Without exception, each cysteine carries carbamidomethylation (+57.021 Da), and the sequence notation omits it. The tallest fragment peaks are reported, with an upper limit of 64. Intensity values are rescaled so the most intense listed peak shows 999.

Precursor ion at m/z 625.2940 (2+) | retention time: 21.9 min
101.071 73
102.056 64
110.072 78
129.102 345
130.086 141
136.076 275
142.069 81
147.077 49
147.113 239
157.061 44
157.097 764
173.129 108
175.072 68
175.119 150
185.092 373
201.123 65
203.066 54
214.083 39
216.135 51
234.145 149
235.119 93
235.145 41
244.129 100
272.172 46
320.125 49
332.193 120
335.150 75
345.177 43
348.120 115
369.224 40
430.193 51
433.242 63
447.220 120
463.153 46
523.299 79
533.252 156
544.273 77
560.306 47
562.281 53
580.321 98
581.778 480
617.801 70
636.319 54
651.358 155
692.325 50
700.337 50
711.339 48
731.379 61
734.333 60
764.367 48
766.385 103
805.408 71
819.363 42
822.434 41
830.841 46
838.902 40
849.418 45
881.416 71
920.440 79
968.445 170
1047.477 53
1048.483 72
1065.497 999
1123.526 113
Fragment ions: 157.10 [a2] | 175.07 [SD-CO internal] | 175.12 [y1] | 185.09 [b2] | 203.07 [SD internal] | 272.17 [y2] | 369.22 [y3] | 523.30 [y5] | 533.25 [y11^2+] | 580.32 [y6] | 581.78 [y12^2+] | 651.36 [y7] | 766.39 [y8] | 881.42 [y9] | 968.45 [y10] | 1047.48 [y11-H2O] | 1065.50 [y11]
Proposed sequence: SPPSDDAGPGPPR
How sure: 0.99
Calculated mass: 1248.5735 Da
Matched intensity: 50%
Backbone bonds with an ion: 11 of 12
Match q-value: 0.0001
Protein match: Major facilitator superfamily domain-containing protein 12 (Mfsd12, Q3U481)
Protein's organism: Mus musculus
Precursor neutral mass: 1248.573 Da
Residues the ladder does not order: P9-G10

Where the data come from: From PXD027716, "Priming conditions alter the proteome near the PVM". The material is from Mus musculus. Recorded for this sample: strain: T. gondii ME49 expressing GFP and luciferase; material: bone marrow-derived dendritic cells; treatment: Toxoplasma gondii infection; time: 2 h post-infection. The protease here was trypsin. The peptide ions were fragmented by HCD; the mass spectrometer was Q Exactive HF.